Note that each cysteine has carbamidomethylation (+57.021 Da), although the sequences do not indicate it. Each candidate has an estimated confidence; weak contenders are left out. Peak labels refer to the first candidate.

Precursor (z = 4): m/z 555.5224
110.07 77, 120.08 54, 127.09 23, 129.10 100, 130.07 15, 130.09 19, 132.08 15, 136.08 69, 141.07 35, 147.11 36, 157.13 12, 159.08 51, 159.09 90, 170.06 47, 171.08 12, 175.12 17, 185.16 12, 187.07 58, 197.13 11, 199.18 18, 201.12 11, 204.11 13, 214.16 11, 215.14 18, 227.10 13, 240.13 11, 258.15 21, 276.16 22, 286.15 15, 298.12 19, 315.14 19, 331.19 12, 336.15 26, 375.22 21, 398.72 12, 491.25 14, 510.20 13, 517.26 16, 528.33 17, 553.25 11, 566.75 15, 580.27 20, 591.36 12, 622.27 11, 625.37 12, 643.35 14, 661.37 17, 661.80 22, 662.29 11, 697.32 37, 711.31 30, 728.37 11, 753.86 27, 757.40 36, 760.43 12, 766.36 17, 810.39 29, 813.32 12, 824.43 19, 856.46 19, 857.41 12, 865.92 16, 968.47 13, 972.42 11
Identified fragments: 110.07 (H immonium) | 129.10 (y1-H2O) | 130.09 (y1-NH3) | 147.11 (y1) | 159.08 (a2) | 159.09 (W immonium) | 187.07 (b2) | 258.15 (a3) | 276.16 (y2) | 375.22 (y3) | 625.37 (y5) | 661.80 (y11^2+) | 697.32 (y12^2+) | 753.86 (y13^2+) | 810.39 (y14^2+) | 865.92 (y15-NH3^2+) | 968.47 (y8)
Proposed sequence: GEVWQLLAGCHNNDHLVEK
Certainty: 0.99
PTMs: only the fixed ones
Monoisotopic mass: 2218.0589 Da
Precursor mass error: +0.7 ppm
Bond coverage: 10 of 18
Neutral mass: 2218.060 Da

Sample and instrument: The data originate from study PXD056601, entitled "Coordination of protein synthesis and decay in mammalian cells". Sample organism: Mus musculus. Peptides were produced with trypsin as the protease. Instrument = Orbitrap Exploris 480; fragmentation = HCD.